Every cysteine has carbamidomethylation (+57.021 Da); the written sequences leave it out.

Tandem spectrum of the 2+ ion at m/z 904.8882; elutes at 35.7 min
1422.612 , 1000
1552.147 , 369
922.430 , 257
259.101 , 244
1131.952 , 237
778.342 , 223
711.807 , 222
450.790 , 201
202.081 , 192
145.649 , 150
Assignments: 922.430 is y8, 1422.612 is y12, 711.807 is y12²⁺, 202.081 is b2, 259.101 is b3
Peptide candidates:
* SNGQPCGWTGTQCIDK (prob. 90%)
PTMs: only the fixed ones
Formula: C73H113N23O27S2
Precursor mass error: +0.0 ppm
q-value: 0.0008
Precursor neutral mass: 1807.762 Da
Residues the ladder does not order: S1-N2, P5-W8, T9-K16

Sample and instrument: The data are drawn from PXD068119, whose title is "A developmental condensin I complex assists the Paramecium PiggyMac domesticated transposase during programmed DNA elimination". The sample was sourced from Paramecium tetraurelia. Digestion protease: trypsin. The measurements were made on timsTOF Pro 2.